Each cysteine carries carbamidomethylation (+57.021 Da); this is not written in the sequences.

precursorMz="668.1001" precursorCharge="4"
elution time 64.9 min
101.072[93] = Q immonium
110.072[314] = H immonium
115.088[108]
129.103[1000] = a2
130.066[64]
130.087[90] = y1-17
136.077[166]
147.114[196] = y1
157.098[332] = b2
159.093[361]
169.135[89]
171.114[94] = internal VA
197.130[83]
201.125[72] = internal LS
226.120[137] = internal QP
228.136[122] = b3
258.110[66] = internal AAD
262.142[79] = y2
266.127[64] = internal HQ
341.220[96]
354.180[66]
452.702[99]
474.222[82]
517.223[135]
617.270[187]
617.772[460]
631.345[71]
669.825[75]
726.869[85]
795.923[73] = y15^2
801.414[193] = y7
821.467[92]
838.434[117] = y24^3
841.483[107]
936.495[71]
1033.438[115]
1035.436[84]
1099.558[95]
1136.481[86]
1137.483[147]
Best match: GVAADLSHINTPAVVTGHQPANKEDK - tentative, 60%

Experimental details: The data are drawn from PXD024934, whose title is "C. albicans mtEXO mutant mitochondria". This one is from Candida albicans. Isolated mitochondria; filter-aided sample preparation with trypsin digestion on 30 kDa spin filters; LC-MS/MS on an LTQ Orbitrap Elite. Recorded for this sample: material: isolated mitochondria; extract: FASP trypsin digest. Proteolytic enzyme: trypsin. Spectra were recorded on LTQ Orbitrap Elite using HCD fragmentation.